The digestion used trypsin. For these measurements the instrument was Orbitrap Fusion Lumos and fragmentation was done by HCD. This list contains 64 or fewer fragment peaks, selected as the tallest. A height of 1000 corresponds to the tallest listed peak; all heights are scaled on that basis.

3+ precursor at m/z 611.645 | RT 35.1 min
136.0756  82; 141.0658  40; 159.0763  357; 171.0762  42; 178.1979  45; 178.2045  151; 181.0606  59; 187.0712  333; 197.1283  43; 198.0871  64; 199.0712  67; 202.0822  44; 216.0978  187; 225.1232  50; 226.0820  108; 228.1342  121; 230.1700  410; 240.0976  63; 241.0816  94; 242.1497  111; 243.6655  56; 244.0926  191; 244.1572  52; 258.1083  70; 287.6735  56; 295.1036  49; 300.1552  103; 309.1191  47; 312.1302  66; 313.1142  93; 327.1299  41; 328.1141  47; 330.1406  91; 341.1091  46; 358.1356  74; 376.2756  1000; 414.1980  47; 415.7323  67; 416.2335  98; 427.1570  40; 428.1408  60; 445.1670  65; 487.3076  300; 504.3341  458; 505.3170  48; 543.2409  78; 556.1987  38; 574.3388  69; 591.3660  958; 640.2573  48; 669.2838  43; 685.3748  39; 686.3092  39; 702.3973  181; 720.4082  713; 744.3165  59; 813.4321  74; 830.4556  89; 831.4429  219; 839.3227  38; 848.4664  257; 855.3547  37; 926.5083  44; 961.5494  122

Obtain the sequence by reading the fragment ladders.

With m/z 611.645 and charge 3+, the precursor has a neutral mass of 1831.913 Da.

Starting from water plus a proton (19.018), the y series reads from the C-terminus:
y1 376.2756: +357.2578 = K(+229.16)
y2 504.3341: +128.0585 = Q
y3 591.3660: +87.0319 = S
y4 720.4082: +129.0422 = E
y5 848.4664: +128.0582 = Q
y6 961.5494: +113.0830 = L/I
Between the last y ion and the whole peptide (MH+): 871.37 = a gap (residues unknown)

b series, read from the N-terminus, beginning at a proton (1.007):
b? 187.0712: +186.0639 = a gap consistent with W, or A + D, or E + G
b? 300.1552: +113.0840 = L/I
b? 414.1980: +114.0428 = N
b? 543.2409: +129.0429 = E
b? 744.3165: +201.0756 = a gap consistent with N + S

Joining the ladders at b 744.3165 and y 961.5494: 128.06 = Q

From these steps alone: (186.0639 Da)LNE(201.0756 Da)QLQESQK[+229.1629]. Mass does not tell L from I, so L stands for either.

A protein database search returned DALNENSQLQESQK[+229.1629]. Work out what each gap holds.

DA weighs 186.064, for the gap of 186.0639.
NS weighs 201.075, for the gap of 201.0756.
Peptide mass: 1831.911 Da (calculated).

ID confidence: near certain, 99%
Ion assignments: y1+ (376.2756) | y2+ (504.3341) | y3+ (591.3660) | y4+ (720.4082) | y5+ (848.4664) | y6+ (961.5494) | b2+ (187.0712) | b3+ (300.1552) | b4+ (414.1980) | b5+ (543.2409) | b7+ (744.3165) | y2-NH3+ (487.3076) | y2-NH3++ (244.1572) | y3-NH3+ (574.3388) | y3-NH3++ (287.6735) | y4-H2O+ (702.3973) | y5-H2O+ (830.4556) | y5-NH3+ (831.4429) | y5-H2O++ (415.7323) | b6-NH3+ (640.2573) | b8-NH3+ (855.3547) | a2+ (159.0763) | SQ-H2O internal (198.0871) | NS internal (202.0822) | SQ internal (216.0978) | NE-H2O internal (226.0820) | LN internal (228.1342) | QE-H2O internal (240.0976) | QL internal (242.1497) | NE internal (244.0926) | QE internal (258.1083) | NSQ-H2O internal (312.1302) | NSQ internal (330.1406) | NEN internal (358.1356) | NENS internal (445.1670) | tag ion (230.1700)